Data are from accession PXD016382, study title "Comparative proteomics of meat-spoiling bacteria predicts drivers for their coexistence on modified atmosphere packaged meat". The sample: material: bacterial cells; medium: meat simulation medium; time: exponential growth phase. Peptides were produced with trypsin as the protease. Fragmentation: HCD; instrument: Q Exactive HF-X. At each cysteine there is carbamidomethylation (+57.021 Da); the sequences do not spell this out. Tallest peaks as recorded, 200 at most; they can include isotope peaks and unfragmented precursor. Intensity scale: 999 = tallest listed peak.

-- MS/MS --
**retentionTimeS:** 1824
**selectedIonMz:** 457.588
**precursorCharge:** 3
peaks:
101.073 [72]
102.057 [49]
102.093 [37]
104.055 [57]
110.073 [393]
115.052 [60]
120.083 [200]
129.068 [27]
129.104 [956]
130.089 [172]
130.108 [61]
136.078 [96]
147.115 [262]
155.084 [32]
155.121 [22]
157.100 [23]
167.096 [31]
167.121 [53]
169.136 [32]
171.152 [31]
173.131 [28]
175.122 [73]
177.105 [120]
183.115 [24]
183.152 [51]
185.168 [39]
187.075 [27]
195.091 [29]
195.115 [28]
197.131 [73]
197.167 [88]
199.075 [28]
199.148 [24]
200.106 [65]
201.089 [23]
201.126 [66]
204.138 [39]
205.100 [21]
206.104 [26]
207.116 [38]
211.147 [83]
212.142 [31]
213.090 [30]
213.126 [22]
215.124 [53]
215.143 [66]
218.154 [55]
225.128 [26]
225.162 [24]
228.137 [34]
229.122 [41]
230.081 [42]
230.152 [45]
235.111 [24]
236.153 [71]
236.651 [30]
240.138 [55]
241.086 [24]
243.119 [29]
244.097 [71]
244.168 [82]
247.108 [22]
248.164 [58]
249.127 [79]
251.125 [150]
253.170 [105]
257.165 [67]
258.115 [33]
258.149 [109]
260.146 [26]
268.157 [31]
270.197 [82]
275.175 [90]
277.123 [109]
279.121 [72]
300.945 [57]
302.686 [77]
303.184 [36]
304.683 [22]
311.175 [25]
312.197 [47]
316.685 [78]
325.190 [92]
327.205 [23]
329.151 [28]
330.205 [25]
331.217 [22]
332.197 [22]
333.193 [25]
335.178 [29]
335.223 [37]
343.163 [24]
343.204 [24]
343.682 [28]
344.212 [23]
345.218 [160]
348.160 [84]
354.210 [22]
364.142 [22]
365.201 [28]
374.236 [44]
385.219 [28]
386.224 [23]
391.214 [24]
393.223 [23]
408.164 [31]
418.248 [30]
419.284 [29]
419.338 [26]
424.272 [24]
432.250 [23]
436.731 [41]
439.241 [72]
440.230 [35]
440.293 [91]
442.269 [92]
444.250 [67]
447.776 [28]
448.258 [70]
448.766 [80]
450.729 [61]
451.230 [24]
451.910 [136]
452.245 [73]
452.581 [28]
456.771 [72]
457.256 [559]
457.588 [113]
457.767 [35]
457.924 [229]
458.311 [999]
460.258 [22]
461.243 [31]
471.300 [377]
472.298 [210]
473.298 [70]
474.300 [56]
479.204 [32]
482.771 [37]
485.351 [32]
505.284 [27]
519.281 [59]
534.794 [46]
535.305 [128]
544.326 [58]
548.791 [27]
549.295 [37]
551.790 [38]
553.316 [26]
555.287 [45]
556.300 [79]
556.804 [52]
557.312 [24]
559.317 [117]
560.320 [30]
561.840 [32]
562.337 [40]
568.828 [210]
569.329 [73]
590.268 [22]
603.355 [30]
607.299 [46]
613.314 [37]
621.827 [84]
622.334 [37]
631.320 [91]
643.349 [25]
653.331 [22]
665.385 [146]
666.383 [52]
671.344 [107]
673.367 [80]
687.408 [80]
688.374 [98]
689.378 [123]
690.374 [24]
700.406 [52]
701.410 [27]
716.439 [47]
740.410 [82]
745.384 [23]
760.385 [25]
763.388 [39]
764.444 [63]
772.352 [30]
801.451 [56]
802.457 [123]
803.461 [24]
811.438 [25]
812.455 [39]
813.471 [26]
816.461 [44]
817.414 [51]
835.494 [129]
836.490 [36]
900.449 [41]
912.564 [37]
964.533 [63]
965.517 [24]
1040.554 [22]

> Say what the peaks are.
147.115 is y1, 275.175 is y2, 471.300 is y4, 236.153 is y4^2, 304.683 is y5^2, 665.385 is y6, 333.193 is y6^2, 764.444 is y7, 835.494 is y8, 418.248 is y8^2, 964.533 is y9, 482.771 is y9^2, 556.300 is y10^2, 621.827 is y11^2, 260.146 is b2, 607.299 is b5, 763.388 is b7, 900.449 is b8, 450.729 is b8^2, 548.791 is b10^2, 129.104 is y1-H2O, 130.089 is y1-NH3, 257.165 is y2-H2O, 258.149 is y2-NH3, 613.314 is y11-NH3^2, 243.119 is b2-NH3, 590.268 is b5-NH3, 745.384 is b7-H2O, 451.910 is precursor-NH3^3, 457.588 is precursor^3, 228.137 is internal-AVG, 325.190 is internal-PVQ, 348.160 is internal-FEA, 365.201 is internal-AVGH, 391.214 is internal-VGHP, 408.164 is internal-MFE, 479.204 is internal-MFEA, 101.073 is Q immonium, 102.057 is E immonium, 104.055 is M immonium, 110.073 is H immonium, 120.083 is F immonium, 130.108 is y1-H2O iso1, 451.230 is b8^2 iso1, 452.245 is precursor-NH3^3 iso1, 452.581 is precursor-NH3^3 iso2, 549.295 is b10^2 iso1, 556.804 is y10^2 iso1, 622.334 is y11^2 iso1, 666.383 is y6 iso1, 836.490 is y8 iso1

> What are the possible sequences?
KMFEAVGHPVQK
Confidence in the match: confident
Also possible: none

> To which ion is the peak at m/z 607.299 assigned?
That's b5 at m/z 607.299, in other words the first 5 residues (KMFEA), charge 1+.

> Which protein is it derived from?
Pseudouridine synthase (rluB, A0A1D2LJ05, Brochothrix thermosphacta), residues 192 to 203.